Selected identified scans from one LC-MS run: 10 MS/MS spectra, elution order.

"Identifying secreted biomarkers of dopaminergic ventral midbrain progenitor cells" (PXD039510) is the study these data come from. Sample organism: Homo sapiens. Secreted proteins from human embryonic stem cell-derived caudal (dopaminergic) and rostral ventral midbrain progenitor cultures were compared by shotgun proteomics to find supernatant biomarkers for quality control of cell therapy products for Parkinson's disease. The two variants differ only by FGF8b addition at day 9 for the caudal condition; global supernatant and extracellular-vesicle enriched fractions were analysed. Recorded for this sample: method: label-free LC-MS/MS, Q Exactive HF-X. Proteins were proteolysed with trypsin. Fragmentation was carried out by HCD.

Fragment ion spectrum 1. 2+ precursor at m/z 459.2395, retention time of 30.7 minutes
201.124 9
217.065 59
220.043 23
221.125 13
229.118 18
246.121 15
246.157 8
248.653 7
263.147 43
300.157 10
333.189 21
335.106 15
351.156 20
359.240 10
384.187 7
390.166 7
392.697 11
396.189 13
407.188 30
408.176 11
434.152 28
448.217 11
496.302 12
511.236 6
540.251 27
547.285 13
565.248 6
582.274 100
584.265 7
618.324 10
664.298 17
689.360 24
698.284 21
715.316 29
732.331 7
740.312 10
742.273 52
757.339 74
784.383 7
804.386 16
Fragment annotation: y(3) at 333.19 | y(4) at 448.22 | y(5) at 547.29 | y(6) at 618.32 | y(7) at 689.36 | y(8) at 804.39 | b(2) at 229.12 | b(3) at 300.16 | a(2) at 201.12
Proposed sequence: LDAAVDGTR (confident)
Mods: none; Molecular formula: C37H64N12O15; Calculated mass: 916.4614 Da; Intensity explained: 16%; Bonds covered: 6 of 8

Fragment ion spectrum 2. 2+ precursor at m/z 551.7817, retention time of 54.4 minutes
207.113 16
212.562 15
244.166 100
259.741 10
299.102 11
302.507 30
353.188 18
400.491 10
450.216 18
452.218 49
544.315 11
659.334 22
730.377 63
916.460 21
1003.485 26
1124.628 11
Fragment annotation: y(2) at 244.17 | y(5) at 544.32 | y(6) at 659.33 | y(7) at 730.38 | y(8) at 916.46 | y(9) at 1003.49 | y(8)-17^2 at 450.22
Proposed sequence: VSWADNSVPK (confident)
Mods: none; Molecular formula: C49H75N13O16; Calculated mass: 1101.5455 Da; Intensity explained: 61%; Bonds covered: 6 of 9

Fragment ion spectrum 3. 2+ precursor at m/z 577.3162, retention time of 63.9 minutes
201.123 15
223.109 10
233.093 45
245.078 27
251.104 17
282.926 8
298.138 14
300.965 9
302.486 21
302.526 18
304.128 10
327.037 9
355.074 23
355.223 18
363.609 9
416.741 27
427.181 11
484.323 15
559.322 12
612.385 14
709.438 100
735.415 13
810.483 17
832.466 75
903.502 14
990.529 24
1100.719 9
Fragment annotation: y(4) at 484.32 | y(6) at 612.39 | y(7) at 709.44 | y(7)^2 at 355.22 | y(8) at 810.48 | b(2) at 245.08 | b(4)-18 at 427.18
Proposed sequence: EDVTPGAPVLR (confident)
Mods: none; Molecular formula: C50H84N14O17; Calculated mass: 1152.6139 Da; Intensity explained: 34%; Bonds covered: 5 of 10

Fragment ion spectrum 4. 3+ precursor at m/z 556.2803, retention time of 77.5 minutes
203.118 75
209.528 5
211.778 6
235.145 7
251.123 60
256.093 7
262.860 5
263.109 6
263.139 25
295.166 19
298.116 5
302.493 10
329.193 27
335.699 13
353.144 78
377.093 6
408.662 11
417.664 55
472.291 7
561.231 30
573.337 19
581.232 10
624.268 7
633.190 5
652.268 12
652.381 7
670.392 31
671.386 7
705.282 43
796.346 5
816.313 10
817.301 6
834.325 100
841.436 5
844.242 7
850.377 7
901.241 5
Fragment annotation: y(4) at 472.29 | y(5) at 573.34 | y(6) at 670.39 | y(6)^2 at 335.70 | b(5) at 581.23 | b(6) at 652.27 | b(8) at 850.38 | y(6)-18 at 652.38
Proposed sequence: DVNDHAPTFPTSPLR (fairly confident)
Mods: none; Molecular formula: C73H111N21O24; Calculated mass: 1665.8111 Da; Intensity explained: 14%; Bonds covered: 6 of 14

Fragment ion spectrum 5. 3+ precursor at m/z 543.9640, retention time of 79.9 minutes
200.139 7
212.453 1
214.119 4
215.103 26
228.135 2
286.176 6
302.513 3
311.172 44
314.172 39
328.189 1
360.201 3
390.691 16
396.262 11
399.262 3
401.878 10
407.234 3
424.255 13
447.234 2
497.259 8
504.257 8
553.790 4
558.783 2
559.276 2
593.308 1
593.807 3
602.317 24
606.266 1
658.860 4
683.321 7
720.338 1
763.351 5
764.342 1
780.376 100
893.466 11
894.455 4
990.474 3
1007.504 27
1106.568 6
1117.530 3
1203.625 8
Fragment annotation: y(3) at 360.20 | y(4) at 497.26 | y(6) at 683.32 | y(7) at 780.38 | y(7)^2 at 390.69 | y(8) at 893.47 | y(8)^2 at 447.23 | y(9) at 1007.50 | y(9)^2 at 504.26 | y(10) at 1106.57 | y(10)^2 at 553.79 | y(11) at 1203.63 | y(11)^2 at 602.32 | y(12)^2 at 658.86 | b(2) at 215.10 | b(3) at 314.17 | y(7)-17 at 763.35 | y(9)-17 at 990.47 | y(11)-18^2 at 593.31 | y(11)-17^2 at 593.81 | a(3) at 286.18 | internal-NL-28 at 200.14 | internal-VN at 214.12 | internal-NL at 228.14 | internal-PVN at 311.17 | internal-DVI at 328.19 | internal-IPVN at 424.26 | internal-PGEHGQ at 606.27
Proposed sequence: VDVIPVNLPGEHGQR (confident)
Mods: none; Molecular formula: C71H116N22O22; Calculated mass: 1628.8635 Da; Intensity explained: 90%; Bonds covered: 10 of 14

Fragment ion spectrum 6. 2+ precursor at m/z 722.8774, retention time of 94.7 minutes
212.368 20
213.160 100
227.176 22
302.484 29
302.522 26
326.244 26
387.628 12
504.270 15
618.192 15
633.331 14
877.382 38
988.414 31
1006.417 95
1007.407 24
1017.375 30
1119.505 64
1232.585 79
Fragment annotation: y(4) at 504.27 | y(7) at 877.38 | y(8) at 1006.42 | y(9) at 1119.51 | y(10) at 1232.59 | b(2) at 213.16 | b(3) at 326.24 | y(8)-18 at 988.41 | internal-LL at 227.18
Proposed sequence: LVLLEDEEEDLK (fairly confident)
Mods: none; Molecular formula: C63H105N13O25; Calculated mass: 1443.7345 Da; Intensity explained: 73%; Bonds covered: 5 of 11

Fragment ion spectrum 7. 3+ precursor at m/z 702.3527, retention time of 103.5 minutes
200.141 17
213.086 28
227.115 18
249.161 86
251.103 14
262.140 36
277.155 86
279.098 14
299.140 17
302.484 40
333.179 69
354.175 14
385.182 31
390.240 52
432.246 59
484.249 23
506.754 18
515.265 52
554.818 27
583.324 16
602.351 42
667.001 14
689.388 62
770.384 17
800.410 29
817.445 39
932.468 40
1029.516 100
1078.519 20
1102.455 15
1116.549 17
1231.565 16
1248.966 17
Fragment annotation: y(2) at 262.14 | y(3) at 333.18 | y(4) at 432.25 | y(6) at 602.35 | y(7) at 689.39 | y(8) at 817.45 | y(9) at 932.47 | y(10) at 1029.52 | y(10)^2 at 515.27 | y(11) at 1116.55 | y(12) at 1231.57 | b(2) at 277.16 | b(3) at 390.24 | y(8)-17 at 800.41 | y(10)-17^2 at 506.75 | a(2) at 249.16 | internal-PD at 213.09
Proposed sequence: YLLLGNAEDSPDQSGIVADK (confident)
Mods: none; Molecular formula: C91H145N23O34; Calculated mass: 2104.0324 Da; Intensity explained: 72%; Bonds covered: 12 of 19

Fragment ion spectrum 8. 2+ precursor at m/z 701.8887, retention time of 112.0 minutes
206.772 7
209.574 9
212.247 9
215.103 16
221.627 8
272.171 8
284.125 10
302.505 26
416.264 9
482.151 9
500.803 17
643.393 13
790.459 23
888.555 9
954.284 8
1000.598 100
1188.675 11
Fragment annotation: y(4) at 416.26 | y(6) at 643.39 | y(7) at 790.46 | y(9) at 1000.60 | y(9)^2 at 500.80 | y(11) at 1188.68 | b(2) at 215.10 | b(3)-18 at 284.13
Proposed sequence: VDSTPLFQVALGR (fairly confident)
Mods: none; Molecular formula: C63H103N17O19; Calculated mass: 1401.7616 Da; Intensity explained: 69%; Bonds covered: 5 of 12

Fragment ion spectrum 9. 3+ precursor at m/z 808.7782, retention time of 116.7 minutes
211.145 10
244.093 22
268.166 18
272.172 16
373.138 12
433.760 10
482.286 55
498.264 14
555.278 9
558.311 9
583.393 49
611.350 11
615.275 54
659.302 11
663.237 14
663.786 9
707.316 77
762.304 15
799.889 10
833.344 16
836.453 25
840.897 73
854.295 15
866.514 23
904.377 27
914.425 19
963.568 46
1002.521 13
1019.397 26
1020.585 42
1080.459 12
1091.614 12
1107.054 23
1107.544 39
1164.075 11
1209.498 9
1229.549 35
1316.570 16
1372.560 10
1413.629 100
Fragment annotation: y(5) at 583.39 | y(8) at 866.51 | y(8)^2 at 433.76 | y(9) at 963.57 | y(9)^2 at 482.29 | y(10) at 1020.59 | y(11) at 1091.61 | b(5) at 555.28 | b(8) at 836.45 | b(10)-18 at 1002.52
Proposed sequence: VPETQPLAPSLAEAGPPADPLVVR (fairly confident)
Mods: none; Molecular formula: C109H178N28O34; Calculated mass: 2423.3060 Da; Intensity explained: 28%; Bonds covered: 7 of 23

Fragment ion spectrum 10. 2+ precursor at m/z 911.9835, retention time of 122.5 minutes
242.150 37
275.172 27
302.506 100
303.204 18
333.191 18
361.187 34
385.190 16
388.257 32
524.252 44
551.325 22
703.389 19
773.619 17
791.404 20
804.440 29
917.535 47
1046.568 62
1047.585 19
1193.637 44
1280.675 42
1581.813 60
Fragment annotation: y(3) at 303.20 | y(7) at 703.39 | y(8) at 804.44 | y(9) at 917.54 | y(10) at 1046.57 | y(11) at 1193.64 | y(12) at 1280.68 | y(15) at 1581.81 | y(15)^2 at 791.40 | b(2) at 242.15
Proposed sequence: LQGPFSFELTAESIGVK (confident)
Mods: none; Molecular formula: C84H131N19O26; Calculated mass: 1821.9513 Da; Intensity explained: 53%; Bonds covered: 8 of 16